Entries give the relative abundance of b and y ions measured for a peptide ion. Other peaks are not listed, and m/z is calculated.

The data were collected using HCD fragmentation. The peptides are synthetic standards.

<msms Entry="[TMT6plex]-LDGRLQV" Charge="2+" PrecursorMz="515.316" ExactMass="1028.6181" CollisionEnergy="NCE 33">
<masses>118.086 246.145 336.206 343.254 359.229 392.748 456.777 458.281 572.352 671.404 687.378 784.488</masses>
<heights>5 8 43 21 4 19 42 100 91 2 16 4</heights>
<ion>"y1" "y2" "b4 2+" "b1" "y3" "b5 2+" "b6 2+" "b2" "y5" "b4" "y6" "b5"</ion>
</msms>

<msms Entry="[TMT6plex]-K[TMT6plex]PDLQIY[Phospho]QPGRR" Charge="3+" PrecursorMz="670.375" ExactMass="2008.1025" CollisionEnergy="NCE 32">
<masses>175.119 243.151 294.218 307.180 331.220 400.258 428.695 456.800 485.237 485.294 520.829 549.266 577.371 587.428 605.808 613.353 698.886 711.848 762.915 799.508 856.383 918.003 969.467 1097.525 1210.609 1422.689</masses>
<heights>36 4 20 3 2 100 3 11 3 9 34 2 19 12 18 4 10 12 9 11 9 23 5 2 12 3</heights>
<ion>"y1" "y4 2+" "b1 2+" "y5 2+" "y2" "b3 2+" "y6 2+" "b4 2+" "y7 2+" "y4" "b5 2+" "y8 2+" "b6 2+" "b1" "y9 2+" "y5" "b7 2+" "y11 2+" "b8 2+" "b3" "y6" "b11 2+" "y7" "y8" "y9" "y11"</ion>
</msms>

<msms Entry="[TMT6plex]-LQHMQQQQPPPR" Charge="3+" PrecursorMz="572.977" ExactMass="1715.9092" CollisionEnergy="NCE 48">
<masses>175.119 272.172 304.690 343.254 369.224 434.239 466.277 471.313 594.336 608.372 722.394 739.412 850.453 867.471</masses>
<heights>28 13 15 61 19 3 25 100 1 29 2 5 2 2</heights>
<ion>"y1" "y2" "b3 2+" "b1" "y3" "b5 2+" "y4" "b2" "y5" "b3" "y6" "b4" "y7" "b5"</ion>
</msms>

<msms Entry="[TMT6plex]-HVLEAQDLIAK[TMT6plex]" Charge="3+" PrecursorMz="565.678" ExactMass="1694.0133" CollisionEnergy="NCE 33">
<masses>233.652 280.702 290.194 354.716 367.229 376.276 390.234 447.313 454.264 466.298 511.777 560.397 568.319 579.382 673.481 708.424 779.461 788.508 907.520 916.567 1022.547 1135.631</masses>
<heights>1 1 5 19 7 24 14 90 10 12 100 47 5 13 10 14 12 11 3 1 14 5</heights>
<ion>"b2 2+" "y3 2+" "b3 2+" "b4 2+" "b1" "y1" "b5 2+" "y2" "b6 2+" "b2" "b7 2+" "y3" "b8 2+" "b3" "y4" "b4" "b5" "y5" "b6" "y6" "b7" "b8"</ion>
</msms>

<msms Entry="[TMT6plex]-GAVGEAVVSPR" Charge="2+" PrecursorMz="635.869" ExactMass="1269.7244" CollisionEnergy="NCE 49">
<masses>175.119 272.172 287.192 358.229 359.204 457.297 458.272 514.319 557.341 628.378 643.361 714.398 757.420 813.467 814.442 912.535 913.510 984.547</masses>
<heights>31 35 30 43 10 28 9 27 3 22 100 84 3 24 16 3 4 3</heights>
<ion>"y1" "y2" "b1" "b2" "y3" "b3" "y4" "b4" "y5" "y6" "b5" "b6" "y7" "b7" "y8" "b8" "y9" "y10"</ion>
</msms>

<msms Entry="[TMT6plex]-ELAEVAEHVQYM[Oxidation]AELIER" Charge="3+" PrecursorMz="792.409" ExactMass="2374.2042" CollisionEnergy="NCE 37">
<masses>175.119 304.162 359.213 417.246 472.297 530.330 543.334 554.795 604.330 659.372 668.359 672.377 702.851 730.409 749.891 771.445 823.408 842.482 858.927 877.445 923.448 971.525 1040.508 1108.584 1168.567 1207.652 1267.635</masses>
<heights>20 5 10 4 9 12 13 71 21 6 22 57 3 14 6 53 3 44 1 5 4 100 8 5 13 2 5</heights>
<ion>"y1" "y2" "b1" "y3" "b2" "y4" "b3" "b8 2+" "b9 2+" "y5" "b10 2+" "b4" "y11 2+" "y6" "b11 2+" "b5" "b12 2+" "b6" "b13 2+" "y7" "b14 2+" "b7" "y8" "b8" "y9" "b9" "y10"</ion>
</msms>

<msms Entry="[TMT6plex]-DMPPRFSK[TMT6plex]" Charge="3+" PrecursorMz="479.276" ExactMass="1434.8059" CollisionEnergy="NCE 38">
<masses>345.197 376.276 383.742 413.726 432.269 463.308 476.238 480.795 487.260 530.776 546.315 573.290 610.376</masses>
<heights>61 17 1 13 4 33 68 25 1 3 100 6 32</heights>
<ion>"b1" "y1" "y4 2+" "b5 2+" "y5 2+" "y2" "b2" "y6 2+" "b6 2+" "b7 2+" "y7 2+" "b3" "y3"</ion>
</msms>

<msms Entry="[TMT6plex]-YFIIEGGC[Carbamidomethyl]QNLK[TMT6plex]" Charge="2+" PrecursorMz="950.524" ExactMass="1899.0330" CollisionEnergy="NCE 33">
<masses>376.276 393.234 489.360 540.302 603.403 653.386 731.461 766.470 891.492 895.513 948.513 952.534 1005.535 1009.556 1134.578 1169.586 1247.661 1297.645 1360.746 1411.688 1507.814 1524.772</masses>
<heights>74 94 25 100 22 97 11 49 9 43 14 10 51 9 40 4 34 4 14 7 14 5</heights>
<ion>"y1" "b1" "y2" "b2" "y3" "b3" "y4" "b4" "y5" "b5" "y6" "b6" "y7" "b7" "y8" "b8" "y9" "b9" "y10" "b10" "y11" "b11"</ion>
</msms>

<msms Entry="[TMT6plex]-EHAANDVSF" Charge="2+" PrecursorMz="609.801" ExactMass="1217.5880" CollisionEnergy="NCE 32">
<masses>166.086 253.118 319.677 359.213 376.698 434.212 483.746 496.272 527.262 567.309 638.346 752.389 867.416 966.484</masses>
<heights>4 7 6 2 9 100 5 8 4 7 5 2 12 3</heights>
<ion>"y1" "y2" "b4 2+" "b1" "b5 2+" "b6 2+" "b7 2+" "b2" "b8 2+" "b3" "b4" "b5" "b6" "b7"</ion>
</msms>